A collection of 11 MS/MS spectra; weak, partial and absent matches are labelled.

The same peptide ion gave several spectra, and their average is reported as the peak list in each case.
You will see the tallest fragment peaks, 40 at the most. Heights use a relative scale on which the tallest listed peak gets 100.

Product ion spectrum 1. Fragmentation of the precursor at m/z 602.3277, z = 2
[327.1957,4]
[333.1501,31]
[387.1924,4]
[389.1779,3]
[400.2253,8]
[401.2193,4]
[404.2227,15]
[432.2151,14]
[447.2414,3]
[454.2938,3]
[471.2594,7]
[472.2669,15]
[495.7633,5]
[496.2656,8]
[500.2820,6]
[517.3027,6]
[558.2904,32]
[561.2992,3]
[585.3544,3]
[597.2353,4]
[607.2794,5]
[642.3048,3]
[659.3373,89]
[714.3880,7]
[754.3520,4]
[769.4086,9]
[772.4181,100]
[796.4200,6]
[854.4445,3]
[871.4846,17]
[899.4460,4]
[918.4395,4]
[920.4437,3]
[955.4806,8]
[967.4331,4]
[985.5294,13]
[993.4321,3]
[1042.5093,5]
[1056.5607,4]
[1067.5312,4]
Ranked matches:
  FANVLTSAPAGR, probability 0.99
Share of listed intensity explained: 73%
Bond coverage: 8 of 11
Peak annotations: 327.1957: NVL internal; 333.1501: b3; 400.2253: y4; 404.2227: a4; 432.2151: b4; 471.2594: y5; 558.2904: y6; 642.3048: y7-NH3; 659.3373: y7; 772.4181: y8; 871.4846: y9; 955.4806: b10-NH3; 985.5294: y10; 1056.5607: y11

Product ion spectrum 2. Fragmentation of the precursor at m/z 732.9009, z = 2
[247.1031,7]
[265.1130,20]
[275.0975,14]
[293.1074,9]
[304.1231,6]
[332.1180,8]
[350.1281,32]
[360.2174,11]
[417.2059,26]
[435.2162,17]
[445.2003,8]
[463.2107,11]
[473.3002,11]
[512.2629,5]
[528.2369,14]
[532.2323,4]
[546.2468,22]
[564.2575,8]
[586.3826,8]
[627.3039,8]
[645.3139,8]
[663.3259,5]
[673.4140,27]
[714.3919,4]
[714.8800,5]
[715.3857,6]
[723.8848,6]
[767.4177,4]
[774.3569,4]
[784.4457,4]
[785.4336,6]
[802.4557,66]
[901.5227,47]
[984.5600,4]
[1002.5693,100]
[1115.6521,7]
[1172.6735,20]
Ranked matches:
  EYGITVESIIAAAK, probability 0.99
Share of listed intensity explained: 84%
Bond coverage: 9 of 13
Peak annotations: 265.1130: a2; 275.0975: b2-H2O; 293.1074: b2; 332.1180: b3-H2O; 350.1281: b3; 360.2174: y4; 435.2162: a4; 445.2003: b4-H2O; 463.2107: b4; 473.3002: y5; 546.2468: b5-H2O; 564.2575: b5; 586.3826: y6; 645.3139: b6-H2O; 663.3259: b6; 673.4140: y7; 723.8848: parent-H2O^2; 774.3569: b7-H2O; 784.4457: y8-H2O; 785.4336: y8-NH3; 802.4557: y8; 901.5227: y9; 984.5600: y10-H2O; 1002.5693: y10; 1115.6521: y11; 1172.6735: y12

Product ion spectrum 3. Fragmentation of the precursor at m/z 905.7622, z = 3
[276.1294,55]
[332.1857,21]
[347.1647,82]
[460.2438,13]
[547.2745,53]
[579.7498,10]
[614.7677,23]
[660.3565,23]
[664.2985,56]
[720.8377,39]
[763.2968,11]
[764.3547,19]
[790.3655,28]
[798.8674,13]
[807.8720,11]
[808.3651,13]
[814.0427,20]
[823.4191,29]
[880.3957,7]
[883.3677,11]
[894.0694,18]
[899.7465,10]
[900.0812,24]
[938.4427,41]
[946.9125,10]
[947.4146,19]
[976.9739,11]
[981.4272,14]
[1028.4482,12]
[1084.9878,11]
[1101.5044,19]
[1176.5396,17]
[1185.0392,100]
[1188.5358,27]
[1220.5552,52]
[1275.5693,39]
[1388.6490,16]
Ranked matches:
  FQAPM[+15.9949]GDGTHVAVLSSYDYISQGQK, probability 0.99
Share of listed intensity explained: 93%
Bond coverage: 14 of 24
Peak annotations: 276.1294: b2; 332.1857: y3; 347.1647: b3; 460.2438: y4; 547.2745: y5; 614.7677: b12^2; 660.3565: y6; 664.2985: b13^2; 720.8377: b14^2; 763.2968: b7; 764.3547: b15^2; 790.3655: y22^3; 798.8674: b16-H2O^2; 807.8720: b16^2; 808.3651: b16^2 M+1; 814.0427: y23^3; 823.4191: y7; 880.3957: b17-H2O^2; 899.7465: parent-H2O^3; 900.0812: parent-NH3^3; 938.4427: y8; 946.9125: b18^2; 947.4146: b18^2 M+1; 976.9739: y18^2; 1028.4482: b19^2; 1084.9878: b20^2; 1101.5044: y9; 1185.0392: y22^2; 1188.5358: y10; 1220.5552: y23^2; 1275.5693: y11; 1388.6490: y12

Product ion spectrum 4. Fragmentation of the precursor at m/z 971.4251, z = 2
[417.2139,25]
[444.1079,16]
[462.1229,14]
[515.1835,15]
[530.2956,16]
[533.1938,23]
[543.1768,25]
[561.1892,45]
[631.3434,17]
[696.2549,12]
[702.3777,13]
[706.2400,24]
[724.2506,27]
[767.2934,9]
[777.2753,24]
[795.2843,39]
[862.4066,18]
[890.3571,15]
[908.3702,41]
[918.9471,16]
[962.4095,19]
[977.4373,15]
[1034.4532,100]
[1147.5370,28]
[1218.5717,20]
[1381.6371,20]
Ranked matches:
  EC[+57.0215]DGVYAIGDC[+57.0215]ATINQR, probability 0.99
Share of listed intensity explained: 95%
Bond coverage: 11 of 16
Peak annotations: 417.2139: y3; 444.1079: b4-H2O; 462.1229: b4; 530.2956: y4; 533.1938: a5; 543.1768: b5-H2O; 561.1892: b5; 631.3434: y5; 696.2549: a6; 702.3777: y6; 706.2400: b6-H2O; 724.2506: b6; 767.2934: a7; 777.2753: b7-H2O; 795.2843: b7; 862.4066: y7; 890.3571: b8-H2O; 908.3702: b8; 962.4095: parent-H2O^2; 977.4373: y8; 1034.4532: y9; 1147.5370: y10; 1218.5717: y11; 1381.6371: y12

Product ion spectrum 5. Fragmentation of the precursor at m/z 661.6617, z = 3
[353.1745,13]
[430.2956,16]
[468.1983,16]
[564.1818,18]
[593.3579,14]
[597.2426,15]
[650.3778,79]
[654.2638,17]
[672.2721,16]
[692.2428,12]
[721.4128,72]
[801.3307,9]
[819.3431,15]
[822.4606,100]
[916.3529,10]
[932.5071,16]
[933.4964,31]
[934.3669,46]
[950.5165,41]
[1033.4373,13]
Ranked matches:
  ELQDEGFDVQTAGYGLLK, probability 0.99
Share of listed intensity explained: 95%
Bond coverage: 9 of 17
Peak annotations: 353.1745: b3-H2O; 430.2956: y4; 468.1983: b4-H2O; 593.3579: y5; 597.2426: b5-H2O; 650.3778: y6; 654.2638: b6-H2O; 672.2721: b6; 721.4128: y7; 801.3307: b7-H2O; 819.3431: b7; 822.4606: y8; 916.3529: b8-H2O; 932.5071: y9-H2O; 933.4964: y9-NH3; 934.3669: b8; 950.5165: y9; 1033.4373: b9

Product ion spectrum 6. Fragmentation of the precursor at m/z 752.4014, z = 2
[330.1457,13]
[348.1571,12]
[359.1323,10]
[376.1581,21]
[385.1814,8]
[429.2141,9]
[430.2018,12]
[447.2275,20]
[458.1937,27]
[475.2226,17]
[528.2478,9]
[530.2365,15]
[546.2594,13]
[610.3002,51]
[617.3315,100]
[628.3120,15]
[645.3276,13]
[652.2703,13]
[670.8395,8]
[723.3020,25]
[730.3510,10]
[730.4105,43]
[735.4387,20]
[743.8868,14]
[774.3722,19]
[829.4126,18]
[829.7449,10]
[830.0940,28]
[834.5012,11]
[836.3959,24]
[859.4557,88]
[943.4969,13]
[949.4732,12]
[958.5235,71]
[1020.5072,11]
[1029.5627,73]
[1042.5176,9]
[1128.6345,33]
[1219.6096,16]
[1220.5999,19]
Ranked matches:
  GNGFVAVEIPFTPR, probability 0.90
Share of listed intensity explained: 63%
Bond coverage: 6 of 13
Peak annotations: 348.1571: a4; 359.1323: b4-NH3; 376.1581: b4; 447.2275: a5; 458.1937: b5-NH3; 475.2226: b5; 528.2478: b6-H2O; 546.2594: b6; 617.3315: y5; 628.3120: b7-NH3; 645.3276: b7; 730.4105: y6; 743.8868: parent-NH3^2; 774.3722: b8; 859.4557: y7; 958.5235: y8; 1029.5627: y9; 1128.6345: y10

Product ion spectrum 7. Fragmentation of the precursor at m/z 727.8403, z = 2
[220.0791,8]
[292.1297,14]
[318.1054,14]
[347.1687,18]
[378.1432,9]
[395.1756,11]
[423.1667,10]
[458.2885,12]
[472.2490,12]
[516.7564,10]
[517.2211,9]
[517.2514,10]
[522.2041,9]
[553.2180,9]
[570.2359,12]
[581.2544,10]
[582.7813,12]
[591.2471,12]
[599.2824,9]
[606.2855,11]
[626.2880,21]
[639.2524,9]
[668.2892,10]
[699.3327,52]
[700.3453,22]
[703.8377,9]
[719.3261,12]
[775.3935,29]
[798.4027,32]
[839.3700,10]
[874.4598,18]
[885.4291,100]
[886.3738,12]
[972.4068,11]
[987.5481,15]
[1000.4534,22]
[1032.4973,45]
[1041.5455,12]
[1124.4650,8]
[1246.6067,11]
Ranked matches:
  FGSMFSVTDQHAK, probability 0.99
Share of listed intensity explained: 54%
Bond coverage: 6 of 12
Peak annotations: 292.1297: b3; 395.1756: a4; 423.1667: b4; 516.7564: y9^2; 517.2514: y9^2 M+1; 570.2359: b5; 581.2544: y5-NH3; 639.2524: b6-H2O; 699.3327: y6; 700.3453: y6 M+1; 719.3261: parent-NH3^2; 798.4027: y7; 839.3700: b8-H2O; 885.4291: y8; 972.4068: b9; 1032.4973: y9

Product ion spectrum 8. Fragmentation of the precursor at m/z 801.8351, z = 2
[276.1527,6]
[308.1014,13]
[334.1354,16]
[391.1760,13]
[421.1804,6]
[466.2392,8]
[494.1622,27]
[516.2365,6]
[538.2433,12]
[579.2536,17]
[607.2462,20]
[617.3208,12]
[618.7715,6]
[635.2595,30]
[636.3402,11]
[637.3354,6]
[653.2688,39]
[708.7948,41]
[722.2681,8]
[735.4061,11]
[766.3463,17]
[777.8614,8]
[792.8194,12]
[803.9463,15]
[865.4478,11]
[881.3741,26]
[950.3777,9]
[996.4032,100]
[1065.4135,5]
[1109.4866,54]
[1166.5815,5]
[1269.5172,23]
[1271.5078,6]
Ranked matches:
  GEFC[+57.0215]IDDIDFDEK, probability 0.99
Share of listed intensity explained: 83%
Bond coverage: 10 of 12
Peak annotations: 276.1527: y2; 308.1014: FC[+57.0215] internal; 334.1354: b3; 391.1760: y3; 421.1804: FC[+57.0215]I internal; 494.1622: b4; 538.2433: y4; 579.2536: a5; 607.2462: b5; 635.2595: y10^2; 653.2688: y5; 708.7948: y11^2; 722.2681: b6; 766.3463: y6; 792.8194: parent-H2O^2; 881.3741: y7; 950.3777: b8; 996.4032: y8; 1065.4135: b9; 1109.4866: y9; 1269.5172: y10

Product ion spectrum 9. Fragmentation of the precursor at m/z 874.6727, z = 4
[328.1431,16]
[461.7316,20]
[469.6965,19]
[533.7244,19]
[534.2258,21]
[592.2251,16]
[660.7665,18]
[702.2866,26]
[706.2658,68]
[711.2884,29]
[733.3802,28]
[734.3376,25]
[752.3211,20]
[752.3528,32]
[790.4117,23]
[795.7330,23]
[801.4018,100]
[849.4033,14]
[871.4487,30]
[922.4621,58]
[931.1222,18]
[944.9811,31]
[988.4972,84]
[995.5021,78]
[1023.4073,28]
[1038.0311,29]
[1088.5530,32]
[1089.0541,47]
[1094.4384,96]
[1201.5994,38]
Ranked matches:
  FC[+57.0215]FHNPYGAPETVSFYIHVGHIPNEHNLAK, probability 0.90
Share of listed intensity explained: 73%
Bond coverage: 11 of 29
Peak annotations: 328.1431: PET internal; 461.7316: y8^2; 592.2251: b4; 660.7665: b11^2; 702.2866: b12-H2O^2; 706.2658: b5; 711.2884: b12^2; 733.3802: y13^2; 801.4018: y21^3; 871.4487: y15^2; 922.4621: y8; 944.9811: y16^2; 988.4972: y17^2; 1023.4073: b8; 1038.0311: y18^2; 1088.5530: y19^2; 1089.0541: y19^2 M+1; 1094.4384: b9; 1201.5994: y21^2

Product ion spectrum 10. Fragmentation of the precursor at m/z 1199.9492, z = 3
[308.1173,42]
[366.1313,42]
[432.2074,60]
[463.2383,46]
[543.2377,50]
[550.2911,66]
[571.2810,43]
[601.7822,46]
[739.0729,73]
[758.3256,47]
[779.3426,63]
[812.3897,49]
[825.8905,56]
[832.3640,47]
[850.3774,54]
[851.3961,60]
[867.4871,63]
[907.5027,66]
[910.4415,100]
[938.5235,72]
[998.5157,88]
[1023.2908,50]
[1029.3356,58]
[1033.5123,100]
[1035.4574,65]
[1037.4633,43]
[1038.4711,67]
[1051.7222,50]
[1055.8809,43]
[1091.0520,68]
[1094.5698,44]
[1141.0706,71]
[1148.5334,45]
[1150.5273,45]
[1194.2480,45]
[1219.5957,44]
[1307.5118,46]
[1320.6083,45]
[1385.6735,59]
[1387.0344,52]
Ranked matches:
  FVPVPVEVAPELMASEDIAAIVTALNAAC[+57.0215]EAPFR, probability 0.60
  other, probability 0.40
Peak annotations: 601.7822: y11-NH3^2; 779.3426: y6; 832.3640: y7-H2O; 850.3774: y7; 867.4871: b8; 938.5235: b9; 1035.4574: y9; 1148.5334: y10; 1194.2480: parent-NH3^3; 1320.6083: y12

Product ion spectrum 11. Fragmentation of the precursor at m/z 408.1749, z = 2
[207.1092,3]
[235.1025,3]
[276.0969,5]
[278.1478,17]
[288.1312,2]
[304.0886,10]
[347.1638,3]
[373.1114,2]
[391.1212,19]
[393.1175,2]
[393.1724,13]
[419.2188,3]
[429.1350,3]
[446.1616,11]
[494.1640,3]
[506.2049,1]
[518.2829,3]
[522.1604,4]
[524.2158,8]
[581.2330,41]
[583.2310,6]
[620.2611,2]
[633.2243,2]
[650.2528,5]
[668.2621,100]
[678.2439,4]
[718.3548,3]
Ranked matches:
  FSGMDMK, probability 0.99
Share of listed intensity explained: 81%
Bond coverage: 5 of 6
Peak annotations: 207.1092: a2; 235.1025: b2; 276.0969: SGM internal; 278.1478: y2; 304.0886: GMD internal; 391.1212: SGMD internal; 393.1724: y3; 506.2049: y4-H2O; 524.2158: y4; 581.2330: y5; 650.2528: y6-H2O; 668.2621: y6

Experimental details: The sample is from Zea mays. Fragment ions were generated by CID.